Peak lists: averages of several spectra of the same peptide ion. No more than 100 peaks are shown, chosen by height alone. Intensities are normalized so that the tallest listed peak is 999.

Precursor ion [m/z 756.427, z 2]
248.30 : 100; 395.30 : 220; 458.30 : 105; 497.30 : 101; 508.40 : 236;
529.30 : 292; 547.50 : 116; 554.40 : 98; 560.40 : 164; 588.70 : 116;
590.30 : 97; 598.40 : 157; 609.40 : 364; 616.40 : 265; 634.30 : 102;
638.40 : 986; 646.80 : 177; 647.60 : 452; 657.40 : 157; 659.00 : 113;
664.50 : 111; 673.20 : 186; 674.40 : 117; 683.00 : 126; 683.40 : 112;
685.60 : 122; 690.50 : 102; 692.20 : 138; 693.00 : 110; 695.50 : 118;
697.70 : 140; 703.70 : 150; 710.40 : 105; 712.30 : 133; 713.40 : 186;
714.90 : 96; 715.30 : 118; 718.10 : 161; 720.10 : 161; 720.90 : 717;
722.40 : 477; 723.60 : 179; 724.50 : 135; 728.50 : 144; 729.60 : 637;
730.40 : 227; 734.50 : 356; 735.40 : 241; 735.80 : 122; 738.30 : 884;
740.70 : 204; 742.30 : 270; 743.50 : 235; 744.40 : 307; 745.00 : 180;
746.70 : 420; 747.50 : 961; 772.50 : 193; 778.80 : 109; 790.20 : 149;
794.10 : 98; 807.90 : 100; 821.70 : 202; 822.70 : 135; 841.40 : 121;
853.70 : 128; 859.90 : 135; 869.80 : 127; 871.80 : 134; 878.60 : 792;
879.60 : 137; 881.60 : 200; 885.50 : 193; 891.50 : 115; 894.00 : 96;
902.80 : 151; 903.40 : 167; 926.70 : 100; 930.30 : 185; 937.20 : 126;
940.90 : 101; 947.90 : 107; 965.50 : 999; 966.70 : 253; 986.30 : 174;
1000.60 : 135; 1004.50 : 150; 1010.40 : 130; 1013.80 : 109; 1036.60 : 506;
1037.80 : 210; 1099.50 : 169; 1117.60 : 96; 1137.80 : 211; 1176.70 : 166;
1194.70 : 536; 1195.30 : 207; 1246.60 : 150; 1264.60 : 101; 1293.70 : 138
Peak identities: y2 (248.30) | y3 (395.30) | y4 (508.40) | y5 (609.40) | y6 (722.40) | y8 (878.60) | y9 (965.50) | y10 (1036.60) | y11 (1137.80) | y12 (1194.70) | y13 (1293.70) | y13^2 (647.60) | y14^2 (683.00) | b7 (634.30) | b11 (1004.50) | b12 (1117.60) | y12-H2O (1176.70) | b5-H2O (458.30) | b6-H2O (529.30) | b10-H2O (885.50) | precursor-H2O^2 (747.50) | y6 iso1 (723.60) | y8 iso1 (879.60)
Top candidate: FAVGTASGVITLFTK (confidence 99%)
Modified residues: none | Theoretical neutral mass: 1510.8395 Da | Matched intensity: 34% | Bond coverage: 12 of 14 | Protein match: Uncharacterized WD repeat-containing protein C1A6.02 (SPAC1A6.02, O13856) | Location: 207-221 | Organism: Schizosaccharomyces pombe

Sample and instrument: The sample was taken from Schizosaccharomyces pombe. Acquired with CID fragmentation. Fragments were measured at unit resolution, so match them within 0.5 m/z.